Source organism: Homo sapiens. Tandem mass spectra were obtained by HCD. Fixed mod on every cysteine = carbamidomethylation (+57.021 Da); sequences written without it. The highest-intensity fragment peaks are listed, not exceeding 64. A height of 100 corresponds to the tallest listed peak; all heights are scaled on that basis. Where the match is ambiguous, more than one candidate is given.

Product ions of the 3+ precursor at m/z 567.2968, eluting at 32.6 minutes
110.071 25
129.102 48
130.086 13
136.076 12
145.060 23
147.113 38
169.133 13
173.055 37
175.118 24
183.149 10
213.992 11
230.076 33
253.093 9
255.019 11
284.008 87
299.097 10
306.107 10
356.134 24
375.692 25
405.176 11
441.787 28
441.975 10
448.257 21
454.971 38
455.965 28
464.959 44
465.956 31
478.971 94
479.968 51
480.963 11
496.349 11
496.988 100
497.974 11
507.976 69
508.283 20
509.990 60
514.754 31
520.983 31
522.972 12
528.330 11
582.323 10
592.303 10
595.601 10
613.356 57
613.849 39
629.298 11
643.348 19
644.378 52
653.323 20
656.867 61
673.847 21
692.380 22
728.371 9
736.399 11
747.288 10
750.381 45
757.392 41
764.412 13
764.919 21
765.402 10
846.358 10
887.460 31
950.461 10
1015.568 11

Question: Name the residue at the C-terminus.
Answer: K, lysine.

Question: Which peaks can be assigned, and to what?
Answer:
147.113 y1 +K
448.257 y4 +MAV
644.378 y6 +PV
887.460 y8 +DQ
1015.568 y9 +K
508.283 y9++
613.356 y11++ +PI
656.867 y12++ +S
692.380 y13++ +A
764.412 y15++ +GS
173.055 b2 +DG
230.076 b3 +G
129.102 y1-H2O
130.086 y1-NH3
299.097 b4-H2O
145.060 a2
582.323 int. PIKDQ
764.919 y15++ isotope

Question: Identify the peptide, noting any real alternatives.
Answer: DGGSASPIKDQPVMAVK - 99%

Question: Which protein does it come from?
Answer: Fanconi anemia group E protein (FANCE, Q9HB96), residues 244 to 260.

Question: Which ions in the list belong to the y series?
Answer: y1, y4, y6, y8, y9, y11, y12, y13 and y15.